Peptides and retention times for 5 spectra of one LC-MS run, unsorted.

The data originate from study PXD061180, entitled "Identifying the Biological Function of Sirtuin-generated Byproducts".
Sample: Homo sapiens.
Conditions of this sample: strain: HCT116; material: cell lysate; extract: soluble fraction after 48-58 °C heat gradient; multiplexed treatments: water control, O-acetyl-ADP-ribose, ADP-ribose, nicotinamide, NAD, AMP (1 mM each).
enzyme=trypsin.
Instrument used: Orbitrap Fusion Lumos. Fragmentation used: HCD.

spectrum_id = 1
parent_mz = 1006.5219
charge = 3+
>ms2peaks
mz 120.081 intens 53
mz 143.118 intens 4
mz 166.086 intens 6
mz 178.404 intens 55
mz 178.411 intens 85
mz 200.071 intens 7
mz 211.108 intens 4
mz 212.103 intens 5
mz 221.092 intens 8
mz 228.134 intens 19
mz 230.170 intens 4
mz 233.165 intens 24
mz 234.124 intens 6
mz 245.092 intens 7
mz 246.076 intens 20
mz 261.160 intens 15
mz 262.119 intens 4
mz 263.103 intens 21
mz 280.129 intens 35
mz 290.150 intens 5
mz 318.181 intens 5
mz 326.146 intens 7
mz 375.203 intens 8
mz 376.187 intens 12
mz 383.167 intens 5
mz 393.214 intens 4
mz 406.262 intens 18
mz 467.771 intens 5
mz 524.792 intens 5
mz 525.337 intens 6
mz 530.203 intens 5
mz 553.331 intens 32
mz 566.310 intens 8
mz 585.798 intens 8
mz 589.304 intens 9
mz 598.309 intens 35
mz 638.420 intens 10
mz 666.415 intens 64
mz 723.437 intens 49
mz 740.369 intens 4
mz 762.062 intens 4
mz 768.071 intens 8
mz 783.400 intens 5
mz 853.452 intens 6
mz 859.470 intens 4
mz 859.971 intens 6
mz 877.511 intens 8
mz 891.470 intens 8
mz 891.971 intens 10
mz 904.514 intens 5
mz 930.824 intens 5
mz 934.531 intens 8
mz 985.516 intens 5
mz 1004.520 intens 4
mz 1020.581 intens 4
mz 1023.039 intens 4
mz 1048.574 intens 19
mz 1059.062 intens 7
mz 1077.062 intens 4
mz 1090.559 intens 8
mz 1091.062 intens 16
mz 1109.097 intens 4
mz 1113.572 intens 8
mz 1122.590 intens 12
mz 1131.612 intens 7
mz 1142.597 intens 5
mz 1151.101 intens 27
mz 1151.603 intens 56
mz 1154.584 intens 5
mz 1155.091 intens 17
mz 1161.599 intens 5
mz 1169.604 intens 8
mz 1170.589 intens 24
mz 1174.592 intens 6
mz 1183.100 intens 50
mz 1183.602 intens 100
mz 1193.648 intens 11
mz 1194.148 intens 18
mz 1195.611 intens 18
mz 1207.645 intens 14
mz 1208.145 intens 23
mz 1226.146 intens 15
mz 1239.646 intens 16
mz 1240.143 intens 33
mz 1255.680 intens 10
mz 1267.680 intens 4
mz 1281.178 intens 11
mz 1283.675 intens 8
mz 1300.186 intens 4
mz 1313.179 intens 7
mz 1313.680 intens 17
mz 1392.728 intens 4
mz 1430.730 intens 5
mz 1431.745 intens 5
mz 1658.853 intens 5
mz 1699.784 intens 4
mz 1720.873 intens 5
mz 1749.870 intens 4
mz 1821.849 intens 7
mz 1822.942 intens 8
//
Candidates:
1) (+304.21)-TFIGPGGNM(+15.99)PGYLRPETAQGIFLNF	99%
Annotated peaks: imm. F 120.08 | y1 166.09 | internal GPG 212.10 | y2-H2O 262.12 | y2-NH3 263.10 | y2 280.13 | internal FIG 318.18 | internal PGGN 326.15 | y3-H2O 375.20 | y3-NH3 376.19 | y3 393.21 | b1 406.26 | a2 525.34 | b2 553.33 | a3 638.42 | b3 666.42 | b4 723.44 | b6 877.51 | b14++ 891.47 | b14++ iso1 891.97 | b7 934.53 | b16++ 1004.52 | a8 1020.58 | b8 1048.57 | b18++ 1090.56 | b18++ iso1 1091.06 | b9-CH4SO 1131.61 | b19++ 1154.58 | b20-NH3++ 1174.59 | b20++ 1183.10 | b20++ iso1 1183.60 | b9 1195.61 | b21++ 1239.65 | b21++ iso1 1240.14 | b22++ 1313.18 | b22++ iso1 1313.68 | y12 1392.73 | y16 1822.94
tR = 84.5 min

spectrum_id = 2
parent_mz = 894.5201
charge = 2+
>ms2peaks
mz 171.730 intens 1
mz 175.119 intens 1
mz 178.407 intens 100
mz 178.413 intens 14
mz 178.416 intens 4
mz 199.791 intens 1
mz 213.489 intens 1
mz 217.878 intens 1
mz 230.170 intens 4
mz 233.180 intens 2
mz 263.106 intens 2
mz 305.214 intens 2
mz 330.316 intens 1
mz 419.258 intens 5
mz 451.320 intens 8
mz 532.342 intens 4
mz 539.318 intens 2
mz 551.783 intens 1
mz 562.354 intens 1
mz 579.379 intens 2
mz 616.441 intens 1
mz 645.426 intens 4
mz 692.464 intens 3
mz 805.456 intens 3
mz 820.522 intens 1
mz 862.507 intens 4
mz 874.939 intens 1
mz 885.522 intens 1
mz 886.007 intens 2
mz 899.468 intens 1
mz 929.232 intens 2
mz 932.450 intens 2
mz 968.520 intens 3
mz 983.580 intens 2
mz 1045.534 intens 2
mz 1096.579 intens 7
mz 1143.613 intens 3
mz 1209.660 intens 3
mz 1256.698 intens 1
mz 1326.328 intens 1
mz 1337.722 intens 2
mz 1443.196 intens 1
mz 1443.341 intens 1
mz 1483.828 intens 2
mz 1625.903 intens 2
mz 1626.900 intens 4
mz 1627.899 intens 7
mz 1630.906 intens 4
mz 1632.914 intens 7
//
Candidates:
1) (+304.21)-NLLC(+57.02)YQLQK(+304.21)	99%
Annotated peaks: intact tag 305.21 | b1 419.26 | y1 451.32 | b2 532.34 | y2-NH3 562.35 | y2 579.38 | b3 645.43 | y3 692.46 | b4 805.46 | y4 820.52 | precursor-H2O++ 885.52 | precursor-NH3++ 886.01 | b5 968.52 | y5 983.58 | b6 1096.58 | y6 1143.61 | b7 1209.66 | y7 1256.70 | b8 1337.72
tR = 58.0 min

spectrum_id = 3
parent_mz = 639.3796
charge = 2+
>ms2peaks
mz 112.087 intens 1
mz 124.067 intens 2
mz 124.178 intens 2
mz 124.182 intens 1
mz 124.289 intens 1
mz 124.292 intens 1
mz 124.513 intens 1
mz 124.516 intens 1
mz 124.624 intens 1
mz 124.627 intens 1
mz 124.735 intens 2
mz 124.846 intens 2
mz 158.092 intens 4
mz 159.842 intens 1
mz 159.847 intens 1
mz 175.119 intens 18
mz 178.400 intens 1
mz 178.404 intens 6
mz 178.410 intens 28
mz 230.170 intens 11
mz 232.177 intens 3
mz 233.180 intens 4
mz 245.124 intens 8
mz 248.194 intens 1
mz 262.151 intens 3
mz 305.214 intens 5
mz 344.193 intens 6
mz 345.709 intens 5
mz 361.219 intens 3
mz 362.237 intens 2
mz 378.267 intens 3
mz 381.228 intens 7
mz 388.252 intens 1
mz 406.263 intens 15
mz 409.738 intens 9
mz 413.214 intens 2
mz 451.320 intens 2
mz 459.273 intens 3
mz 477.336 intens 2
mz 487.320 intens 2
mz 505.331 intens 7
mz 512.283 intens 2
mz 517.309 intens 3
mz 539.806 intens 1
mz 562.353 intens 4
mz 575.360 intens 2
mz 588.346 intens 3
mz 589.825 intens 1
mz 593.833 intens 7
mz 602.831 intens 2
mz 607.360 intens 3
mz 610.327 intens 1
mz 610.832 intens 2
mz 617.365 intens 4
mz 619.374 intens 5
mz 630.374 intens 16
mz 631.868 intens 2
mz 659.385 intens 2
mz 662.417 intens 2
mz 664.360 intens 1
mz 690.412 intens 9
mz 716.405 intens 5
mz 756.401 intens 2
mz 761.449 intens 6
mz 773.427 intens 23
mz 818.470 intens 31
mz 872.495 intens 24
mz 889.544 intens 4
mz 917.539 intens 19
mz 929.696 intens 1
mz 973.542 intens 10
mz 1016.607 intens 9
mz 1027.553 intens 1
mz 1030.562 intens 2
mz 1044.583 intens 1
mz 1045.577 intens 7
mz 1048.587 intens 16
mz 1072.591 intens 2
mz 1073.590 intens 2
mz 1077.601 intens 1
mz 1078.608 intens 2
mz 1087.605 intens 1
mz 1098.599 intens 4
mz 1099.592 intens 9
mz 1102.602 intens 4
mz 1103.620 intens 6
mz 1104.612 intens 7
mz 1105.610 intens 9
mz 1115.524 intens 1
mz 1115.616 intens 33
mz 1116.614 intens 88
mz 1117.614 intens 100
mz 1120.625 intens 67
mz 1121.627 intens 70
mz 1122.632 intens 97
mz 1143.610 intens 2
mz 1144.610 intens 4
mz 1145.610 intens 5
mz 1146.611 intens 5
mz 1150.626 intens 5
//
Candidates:
1) (+304.21)-TVGGAAGVVSR	99%
Annotated peaks: imm. R-NH3 112.09 | y1-NH3 158.09 | y1 175.12 | y2-NH3 245.12 | y2 262.15 | intact tag 305.21 | y3-NH3 344.19 | y3 361.22 | a1 378.27 | b1 406.26 | a2 477.34 | b2-H2O 487.32 | b2 505.33 | y5 517.31 | b3 562.35 | y6 588.35 | b4 619.37 | precursor-H2O++ 630.37 | y7 659.39 | a5 662.42 | b5 690.41 | y8 716.41 | y9-NH3 756.40 | b6 761.45 | y9 773.43 | b7 818.47 | y10 872.50 | a8 889.54 | b8 917.54 | b9 1016.61
tR = 14.0 min

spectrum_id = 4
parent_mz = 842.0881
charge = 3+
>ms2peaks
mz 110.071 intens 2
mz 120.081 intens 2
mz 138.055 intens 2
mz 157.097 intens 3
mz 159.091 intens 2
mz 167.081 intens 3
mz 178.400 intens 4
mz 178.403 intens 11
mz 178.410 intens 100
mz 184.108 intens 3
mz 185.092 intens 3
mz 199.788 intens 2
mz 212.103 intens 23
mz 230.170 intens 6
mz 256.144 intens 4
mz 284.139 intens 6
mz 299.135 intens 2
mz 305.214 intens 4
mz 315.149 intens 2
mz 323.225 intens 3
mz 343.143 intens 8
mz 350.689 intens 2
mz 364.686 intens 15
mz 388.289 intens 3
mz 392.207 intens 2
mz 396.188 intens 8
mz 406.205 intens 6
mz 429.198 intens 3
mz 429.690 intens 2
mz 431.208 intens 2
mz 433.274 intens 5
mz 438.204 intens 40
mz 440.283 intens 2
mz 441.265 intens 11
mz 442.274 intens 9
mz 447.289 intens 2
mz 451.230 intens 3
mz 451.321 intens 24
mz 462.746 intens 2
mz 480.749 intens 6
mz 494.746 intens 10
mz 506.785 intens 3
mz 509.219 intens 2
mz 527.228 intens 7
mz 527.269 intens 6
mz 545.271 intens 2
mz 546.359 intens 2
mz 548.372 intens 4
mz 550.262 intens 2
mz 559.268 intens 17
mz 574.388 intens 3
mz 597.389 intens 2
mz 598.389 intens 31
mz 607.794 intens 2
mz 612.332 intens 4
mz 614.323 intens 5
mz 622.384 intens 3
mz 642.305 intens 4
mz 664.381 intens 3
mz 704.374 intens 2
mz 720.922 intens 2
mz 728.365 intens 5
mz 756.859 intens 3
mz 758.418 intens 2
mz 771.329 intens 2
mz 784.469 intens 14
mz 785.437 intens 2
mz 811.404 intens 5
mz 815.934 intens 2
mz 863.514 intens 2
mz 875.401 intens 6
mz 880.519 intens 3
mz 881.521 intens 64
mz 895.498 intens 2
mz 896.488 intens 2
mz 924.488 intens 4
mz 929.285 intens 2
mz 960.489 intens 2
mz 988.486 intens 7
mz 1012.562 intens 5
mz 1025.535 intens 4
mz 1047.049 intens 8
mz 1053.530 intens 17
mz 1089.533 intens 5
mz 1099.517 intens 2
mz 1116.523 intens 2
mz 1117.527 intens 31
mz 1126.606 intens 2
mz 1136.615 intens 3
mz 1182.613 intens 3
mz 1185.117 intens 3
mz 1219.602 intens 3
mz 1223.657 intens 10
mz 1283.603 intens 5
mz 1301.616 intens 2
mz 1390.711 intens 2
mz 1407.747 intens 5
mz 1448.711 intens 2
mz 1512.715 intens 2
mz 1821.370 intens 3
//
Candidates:
1) (+304.21)-HGDNM(+15.99)LEPSPNMPWFK(+304.21)	99%
Annotated peaks: imm. H 110.07 | imm. F 120.08 | internal PS-CO 157.10 | imm. W 159.09 | internal PS-H2O 167.08 | internal PN-CO 184.11 | internal PS 185.09 | internal PN 212.10 | internal PW-CO 256.14 | internal PW 284.14 | internal SPN 299.14 | intact tag 305.21 | internal PNM 343.14 | b4++ 364.69 | internal PSPN 396.19 | b5-H2O++ 429.20 | b5-NH3++ 429.69 | internal PWF 431.21 | b5++ 438.20 | y4++ 441.27 | b1 442.27 | y1 451.32 | b6++ 494.75 | y5++ 506.79 | internal PSPNM 527.23 | b7-H2O++ 550.26 | b7++ 559.27 | y2 598.39 | b8++ 607.79 | y7++ 612.33 | b3 614.32 | b9-H2O++ 642.31 | y9++ 704.37 | b4 728.37 | b11++ 756.86 | y3 784.47 | b5-CH4SO 811.40 | y4-H2O 863.51 | b5 875.40 | y4 881.52 | b6-CH4SO 924.49 | a6 960.49 | b6 988.49 | y5 1012.56 | b7-CH4SO 1053.53 | a7 1089.53 | b7-H2O 1099.52 | b7 1117.53 | y6 1126.61 | y7 1223.66 | b9-H2O 1283.60 | b9 1301.62 | y9-NH3 1390.71 | y9 1407.75 | b11-CH4SO 1448.71 | b11 1512.72
tR = 62.8 min

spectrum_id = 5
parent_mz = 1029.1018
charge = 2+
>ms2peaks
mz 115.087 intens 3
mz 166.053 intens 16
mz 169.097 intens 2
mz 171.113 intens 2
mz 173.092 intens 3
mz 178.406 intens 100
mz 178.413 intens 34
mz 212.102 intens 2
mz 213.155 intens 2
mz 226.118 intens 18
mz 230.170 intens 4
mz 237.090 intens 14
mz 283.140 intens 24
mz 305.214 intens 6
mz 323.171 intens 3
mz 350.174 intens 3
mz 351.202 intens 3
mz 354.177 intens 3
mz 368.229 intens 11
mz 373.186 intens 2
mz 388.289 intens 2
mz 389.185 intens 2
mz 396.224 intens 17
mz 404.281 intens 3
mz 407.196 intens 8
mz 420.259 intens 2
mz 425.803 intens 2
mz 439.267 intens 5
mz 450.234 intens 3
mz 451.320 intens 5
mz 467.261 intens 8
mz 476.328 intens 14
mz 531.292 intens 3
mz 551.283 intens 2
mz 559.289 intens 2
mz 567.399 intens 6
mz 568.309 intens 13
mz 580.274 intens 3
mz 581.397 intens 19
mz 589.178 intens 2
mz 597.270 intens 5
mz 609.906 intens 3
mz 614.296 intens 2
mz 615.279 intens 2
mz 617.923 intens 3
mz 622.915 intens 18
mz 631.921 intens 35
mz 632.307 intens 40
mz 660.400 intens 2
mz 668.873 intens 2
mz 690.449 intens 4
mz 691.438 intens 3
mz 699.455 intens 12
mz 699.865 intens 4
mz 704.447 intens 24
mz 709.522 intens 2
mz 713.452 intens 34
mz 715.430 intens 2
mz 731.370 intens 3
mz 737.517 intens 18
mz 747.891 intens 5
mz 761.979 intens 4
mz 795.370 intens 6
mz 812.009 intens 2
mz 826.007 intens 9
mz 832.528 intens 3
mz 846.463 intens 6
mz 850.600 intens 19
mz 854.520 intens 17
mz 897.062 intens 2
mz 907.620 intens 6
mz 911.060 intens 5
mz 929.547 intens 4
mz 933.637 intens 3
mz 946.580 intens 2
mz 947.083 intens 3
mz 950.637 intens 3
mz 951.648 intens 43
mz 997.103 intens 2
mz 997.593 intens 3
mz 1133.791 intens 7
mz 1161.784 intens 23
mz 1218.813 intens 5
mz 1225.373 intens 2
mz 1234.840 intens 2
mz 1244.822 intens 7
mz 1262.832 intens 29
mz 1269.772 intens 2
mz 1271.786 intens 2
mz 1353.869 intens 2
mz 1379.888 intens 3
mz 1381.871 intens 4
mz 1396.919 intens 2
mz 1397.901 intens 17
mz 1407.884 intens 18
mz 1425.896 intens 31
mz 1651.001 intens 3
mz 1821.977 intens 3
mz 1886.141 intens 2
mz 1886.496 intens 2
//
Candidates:
1) (+304.21)-K(+304.21)LTPITYPQGLAM(+15.99)	99%
Annotated peaks: y1 166.05 | internal GL 171.11 | y2-CH4SO 173.09 | internal PQ 226.12 | y2 237.09 | internal PQG 283.14 | intact tag 305.21 | y3 350.17 | y4-H2O 389.19 | internal PQGL 396.22 | y4 407.20 | internal PQGLA 467.26 | y6-CH4SO 568.31 | y6-NH3 615.28 | b6-H2O++ 622.92 | b6++ 631.92 | y6 632.31 | b7-H2O++ 704.45 | a1 709.52 | b7++ 713.45 | y7-CH4SO 731.37 | b1 737.52 | b8++ 761.98 | y7 795.37 | b9++ 826.01 | b2 850.60 | b10++ 854.52 | b11++ 911.06 | b3-H2O 933.64 | b12++ 946.58 | b12++ iso1 947.08 | b3 951.65 | precursor-CH4SO++ 997.10 | a5 1133.79 | b5 1161.78 | a6 1234.84 | b6-H2O 1244.82 | b6 1262.83 | a7 1397.90 | b7-H2O 1407.88 | b7 1425.90 | b9 1651.00
tR = 62.3 min